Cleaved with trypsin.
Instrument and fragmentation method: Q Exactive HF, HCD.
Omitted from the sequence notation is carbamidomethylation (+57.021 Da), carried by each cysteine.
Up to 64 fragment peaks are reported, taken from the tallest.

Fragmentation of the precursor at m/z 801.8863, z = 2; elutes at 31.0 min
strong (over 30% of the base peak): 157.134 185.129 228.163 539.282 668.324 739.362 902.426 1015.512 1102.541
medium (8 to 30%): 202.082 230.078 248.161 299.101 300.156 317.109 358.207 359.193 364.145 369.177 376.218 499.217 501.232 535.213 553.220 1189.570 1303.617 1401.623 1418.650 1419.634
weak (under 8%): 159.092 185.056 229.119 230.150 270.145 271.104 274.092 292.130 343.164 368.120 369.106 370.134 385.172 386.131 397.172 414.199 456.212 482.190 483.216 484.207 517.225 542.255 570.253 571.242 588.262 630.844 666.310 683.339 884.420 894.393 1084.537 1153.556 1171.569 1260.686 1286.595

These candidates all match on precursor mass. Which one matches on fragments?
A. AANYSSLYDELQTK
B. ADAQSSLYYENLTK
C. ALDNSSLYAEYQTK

Answer: C

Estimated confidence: 0.99
Peak assignments: y2 at 248.16, y3 at 376.22, y4 at 539.28, y5 at 668.32, y6 at 739.36, y7 at 902.43, y8 at 1015.51, y9 at 1102.54, y10 at 1189.57, y11 at 1303.62, y12 at 1418.65, b2 at 185.13, b3 at 300.16, b4 at 414.20, b5 at 501.23, b6 at 588.26, y2-H2O at 230.15, y3-H2O at 358.21, y3-NH3 at 359.19, y7-H2O at 884.42, y9-H2O at 1084.54, y10-H2O at 1171.57, y11-NH3 at 1286.60, y12-NH3 at 1401.62, b4-NH3 at 397.17, b5-H2O at 483.22, b5-NH3 at 484.21, b6-H2O at 570.25, b6-NH3 at 571.24, b7-H2O at 683.34, a2 at 157.13, internal-NS at 202.08, internal-LD at 229.12, internal-DN at 230.08, internal-YQ at 292.13, internal-DNS-H2O at 299.10, internal-DNS at 317.11, internal-LDN at 343.16